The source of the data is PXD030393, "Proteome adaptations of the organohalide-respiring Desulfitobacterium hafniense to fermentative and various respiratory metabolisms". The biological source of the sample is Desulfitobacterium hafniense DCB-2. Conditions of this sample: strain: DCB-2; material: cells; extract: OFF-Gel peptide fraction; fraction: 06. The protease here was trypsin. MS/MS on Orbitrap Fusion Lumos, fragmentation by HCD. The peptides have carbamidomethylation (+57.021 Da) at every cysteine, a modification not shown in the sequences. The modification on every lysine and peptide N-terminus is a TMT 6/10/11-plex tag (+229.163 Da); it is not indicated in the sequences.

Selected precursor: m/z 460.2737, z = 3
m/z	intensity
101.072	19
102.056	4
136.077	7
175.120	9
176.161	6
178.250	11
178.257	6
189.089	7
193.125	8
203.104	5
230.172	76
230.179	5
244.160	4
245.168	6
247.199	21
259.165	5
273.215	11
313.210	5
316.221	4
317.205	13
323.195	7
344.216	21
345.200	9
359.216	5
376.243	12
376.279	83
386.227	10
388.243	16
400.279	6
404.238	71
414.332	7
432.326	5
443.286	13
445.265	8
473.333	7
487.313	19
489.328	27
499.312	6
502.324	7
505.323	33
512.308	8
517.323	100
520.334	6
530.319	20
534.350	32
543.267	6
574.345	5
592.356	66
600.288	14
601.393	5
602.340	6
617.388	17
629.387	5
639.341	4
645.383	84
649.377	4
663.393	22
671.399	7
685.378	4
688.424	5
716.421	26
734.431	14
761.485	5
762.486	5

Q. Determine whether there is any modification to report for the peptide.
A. No reportable modification.

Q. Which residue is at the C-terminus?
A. K, that is, lysine.

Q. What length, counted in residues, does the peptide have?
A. Peptide length = 9 residues.

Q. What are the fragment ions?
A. immonium Q (101.07), immonium E (102.06), cleaved tag (230.17), y2-H2O 2+ (244.16), b1 (317.21), y4-H2O 2+ (323.20), a2 (376.24), y1 (376.28), b2-H2O (386.23), b2 (404.24), y2-H2O (487.31), a3 (489.33), b3-H2O (499.31), y2 (505.32), b3 (517.32), y3-H2O (574.35), y3 (592.36), a4 (617.39), b4 (645.38), y4 (663.39), a5 (688.42), b5 (716.42), y5 (734.43)

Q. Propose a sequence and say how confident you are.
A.
  SSLQAASEK, 0.99